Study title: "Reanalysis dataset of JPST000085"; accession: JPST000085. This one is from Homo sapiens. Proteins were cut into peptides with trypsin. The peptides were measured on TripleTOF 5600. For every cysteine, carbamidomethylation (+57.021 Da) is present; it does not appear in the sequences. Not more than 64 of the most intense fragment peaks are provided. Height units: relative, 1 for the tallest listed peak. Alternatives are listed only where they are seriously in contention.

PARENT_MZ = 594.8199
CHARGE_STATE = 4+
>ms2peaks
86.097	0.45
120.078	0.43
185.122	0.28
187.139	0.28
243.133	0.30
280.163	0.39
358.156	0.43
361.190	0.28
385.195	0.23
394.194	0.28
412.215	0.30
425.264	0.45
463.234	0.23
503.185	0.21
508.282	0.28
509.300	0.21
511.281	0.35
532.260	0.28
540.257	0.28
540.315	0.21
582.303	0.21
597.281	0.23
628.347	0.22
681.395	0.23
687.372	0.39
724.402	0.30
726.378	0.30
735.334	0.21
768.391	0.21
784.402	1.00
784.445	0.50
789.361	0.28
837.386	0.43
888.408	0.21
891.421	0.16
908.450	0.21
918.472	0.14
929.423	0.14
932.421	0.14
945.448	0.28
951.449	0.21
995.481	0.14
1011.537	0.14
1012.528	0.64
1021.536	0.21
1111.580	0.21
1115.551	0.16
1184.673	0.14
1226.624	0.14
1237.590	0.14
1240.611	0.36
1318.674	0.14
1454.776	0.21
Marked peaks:
* 86.097 = Imm-L/I
* 120.078 = Imm-F
* 425.264 = y3
* 784.402 = y6
* 995.481 = y8-NH3
* 1012.528 = y8
* 1111.580 = y9
* 1240.611 = y10
* 1454.776 = y12
Match: EALEALVPVTIEVEVPFDLHR
Estimated probability: 90%
Formula: C109H174N26O33; Precursor mass error: -9.7 ppm; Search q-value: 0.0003; Precursor neutral mass: 2375.250 Da; Order taken from the database: E1-V9, T10-I11, E14-V15, P16-D18, L19-R21